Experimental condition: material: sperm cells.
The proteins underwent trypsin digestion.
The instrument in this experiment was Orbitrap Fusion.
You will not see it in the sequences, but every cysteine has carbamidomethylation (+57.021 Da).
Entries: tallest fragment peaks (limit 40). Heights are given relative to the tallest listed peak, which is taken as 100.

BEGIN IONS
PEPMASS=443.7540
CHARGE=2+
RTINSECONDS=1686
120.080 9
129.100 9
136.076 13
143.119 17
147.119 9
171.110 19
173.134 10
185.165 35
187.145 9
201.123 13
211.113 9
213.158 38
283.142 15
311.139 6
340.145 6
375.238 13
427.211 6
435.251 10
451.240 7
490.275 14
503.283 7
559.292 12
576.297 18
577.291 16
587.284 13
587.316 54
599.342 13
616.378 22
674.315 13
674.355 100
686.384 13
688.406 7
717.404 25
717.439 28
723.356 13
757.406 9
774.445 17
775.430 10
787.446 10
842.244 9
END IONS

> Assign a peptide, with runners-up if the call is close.
1. VLSPDSIR, probability 95%

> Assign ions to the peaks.
375.238: y3
490.275: y4
587.316: y5
674.355: y6
787.446: y7
213.158: b2
185.165: a2
435.251: parent-NH3++

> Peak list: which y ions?
y3, y4, y5, y6 and y7.

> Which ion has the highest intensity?
It is y6 at m/z 674.355: the last 6 residues (SPDSIR), charge 1+.

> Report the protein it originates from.
Thioredoxin domain-containing protein 3 (NME8, A0A6D2VTP5, Pan troglodytes), residues 546 to 553.

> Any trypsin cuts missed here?
No site was missed.